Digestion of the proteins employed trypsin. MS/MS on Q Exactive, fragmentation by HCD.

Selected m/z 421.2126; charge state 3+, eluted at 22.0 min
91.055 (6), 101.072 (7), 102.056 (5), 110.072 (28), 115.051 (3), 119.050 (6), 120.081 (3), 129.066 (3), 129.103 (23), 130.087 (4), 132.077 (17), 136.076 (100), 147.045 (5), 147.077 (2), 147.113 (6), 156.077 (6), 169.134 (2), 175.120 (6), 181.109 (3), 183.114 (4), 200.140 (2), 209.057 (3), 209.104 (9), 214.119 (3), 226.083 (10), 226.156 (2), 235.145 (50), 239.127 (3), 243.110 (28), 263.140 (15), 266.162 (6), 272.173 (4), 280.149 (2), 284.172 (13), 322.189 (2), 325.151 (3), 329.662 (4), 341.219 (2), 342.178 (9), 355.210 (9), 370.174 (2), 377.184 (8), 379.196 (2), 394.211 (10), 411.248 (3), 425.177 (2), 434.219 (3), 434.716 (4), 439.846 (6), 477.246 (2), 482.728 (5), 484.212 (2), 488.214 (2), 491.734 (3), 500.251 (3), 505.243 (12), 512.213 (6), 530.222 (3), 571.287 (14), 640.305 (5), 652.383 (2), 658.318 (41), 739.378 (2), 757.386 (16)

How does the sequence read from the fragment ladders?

The precursor ion (m/z 421.2126, charge 3+) has a neutral mass of 1260.616 Da.

y ladder as read from the C-terminus, with water plus a proton (19.018) as the base:
y1 147.113: +128.095 = K
y2 284.172: +137.059 = H
y3 355.210: +71.038 = A
y5 571.287: +216.077 = a gap that may be D + T, or E + S (this step gives no order)
y6 658.318: +87.031 = S
y7 757.386: +99.068 = V
Step from the final y ion to the whole peptide (MH+): 504.24 = unidentified residues

b ions read from the N-terminal end; the starting point is a proton (1.007):
b2 263.140: +262.133 = a gap that may be V + Y (this step gives no order)
b3 377.184: +114.044 = N
b4 505.243: +128.059 = Q

Result: (262.133 Da)NQVS(216.077 Da)AHK, incomplete where a mass is shown.

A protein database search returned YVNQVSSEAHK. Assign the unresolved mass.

262.133 = YV (calculated 262.132)
216.077 = SE (calculated 216.075)
Calculated mass 1260.610 Da; observed 1260.616 Da.

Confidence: 0.99
Matched peaks: imm(Q) = 101.07 | imm(E) = 102.06 | imm(H) = 110.07 | y1-H2O = 129.10 | y1-NH3 = 130.09 | imm(Y) = 136.08 | y1 = 147.11 | internal AH-CO = 181.11 | internal AH = 209.10 | internal VN = 214.12 | a2 = 235.15 | internal NQ = 243.11 | b2 = 263.14 | y2-H2O = 266.16 | y2 = 284.17 | y6++ = 329.66 | internal VNQ = 342.18 | y3 = 355.21 | b3 = 377.18 | y7++ = 379.20 | internal SEAH = 425.18 | y8-H2O++ = 434.22 | y8-NH3++ = 434.72 | a4 = 477.25 | b4-NH3 = 488.21 | y9-NH3++ = 491.73 | y9++ = 500.25 | b4 = 505.24 | y5 = 571.29 | y6-H2O = 640.31 | y6 = 658.32 | y7-H2O = 739.38 | y7 = 757.39